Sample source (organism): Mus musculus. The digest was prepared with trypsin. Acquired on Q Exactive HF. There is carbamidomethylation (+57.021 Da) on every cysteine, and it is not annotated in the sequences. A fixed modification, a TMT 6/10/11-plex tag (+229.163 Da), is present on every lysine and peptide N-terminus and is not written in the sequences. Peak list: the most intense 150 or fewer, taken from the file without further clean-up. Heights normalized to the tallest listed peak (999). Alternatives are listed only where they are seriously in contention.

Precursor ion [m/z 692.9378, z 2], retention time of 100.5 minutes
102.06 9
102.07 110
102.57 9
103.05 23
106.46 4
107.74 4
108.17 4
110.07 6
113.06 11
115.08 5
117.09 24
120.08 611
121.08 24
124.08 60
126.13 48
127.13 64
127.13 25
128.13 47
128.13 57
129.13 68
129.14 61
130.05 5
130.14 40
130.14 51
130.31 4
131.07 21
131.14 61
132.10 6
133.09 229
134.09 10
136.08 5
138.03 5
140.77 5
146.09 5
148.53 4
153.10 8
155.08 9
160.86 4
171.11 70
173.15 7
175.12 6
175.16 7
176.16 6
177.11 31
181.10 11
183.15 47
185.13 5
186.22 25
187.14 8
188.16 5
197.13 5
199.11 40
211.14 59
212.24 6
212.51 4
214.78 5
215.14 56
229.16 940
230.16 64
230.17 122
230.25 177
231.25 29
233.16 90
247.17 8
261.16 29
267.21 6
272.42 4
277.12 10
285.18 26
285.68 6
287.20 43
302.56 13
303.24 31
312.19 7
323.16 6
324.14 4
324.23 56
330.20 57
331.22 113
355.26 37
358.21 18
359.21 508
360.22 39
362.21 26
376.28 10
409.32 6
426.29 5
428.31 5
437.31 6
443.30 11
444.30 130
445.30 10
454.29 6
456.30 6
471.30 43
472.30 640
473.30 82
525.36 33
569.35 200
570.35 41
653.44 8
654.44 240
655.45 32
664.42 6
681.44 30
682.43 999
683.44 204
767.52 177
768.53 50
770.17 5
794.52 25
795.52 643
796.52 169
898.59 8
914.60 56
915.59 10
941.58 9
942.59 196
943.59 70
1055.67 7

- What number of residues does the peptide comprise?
  Number of residues: 10.

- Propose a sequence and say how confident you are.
  ELPLIFITPL - very high, 99%

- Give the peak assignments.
  132.10 is y1, 229.16 is y2, 330.20 is y3, 359.21 is b1, 472.30 is b2, 569.35 is b3, 682.43 is b4, 795.52 is b5, 942.59 is b6, 1055.67 is b7, 211.14 is y2-H2O, 312.19 is y3-H2O, 454.29 is b2-H2O, 664.42 is b4-H2O, 331.22 is a1, 444.30 is a2, 654.44 is a4, 767.52 is a5, 914.60 is a6, 171.11 is internal-TP-CO, 181.10 is internal-TP-H2O, 187.14 is internal-IT-CO, 197.13 is internal-IT-H2O, 199.11 is internal-TP, 215.14 is internal-IT, 233.16 is internal-IF-CO, 261.16 is internal-IF, 324.23 is internal-LPL, 362.21 is internal-FIT, 437.31 is internal-LPLI, 471.30 is internal-PLIF, 102.06 is immonium E, 120.08 is immonium F, 230.17 is intact tag, 126.13 is reporter ion, 127.13 is reporter ion, 127.13 is reporter ion, 128.13 is reporter ion, 128.13 is reporter ion, 129.13 is reporter ion, 129.14 is reporter ion, 130.14 is reporter ion, 130.14 is reporter ion, 131.14 is reporter ion, 121.08 is immonium F isotope, 230.16 is y2 isotope, 360.22 is b1 isotope, 445.30 is a2 isotope, 473.30 is b2 isotope, 570.35 is b3 isotope, 655.45 is a4 isotope, 683.44 is b4 isotope, 768.53 is a5 isotope, 796.52 is b5 isotope, 915.59 is a6 isotope, 943.59 is b6 isotope

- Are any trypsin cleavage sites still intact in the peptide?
  Missed sites: 0.

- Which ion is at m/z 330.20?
  The ion observed at m/z 330.20 is y3. It represents the last 3 residues (TPL), charge 1+.

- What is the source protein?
  Titin (Ttn, A2ASS6), residues 13626 to 13635.

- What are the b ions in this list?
  b1, b2, b3, b4, b5, b6 and b7.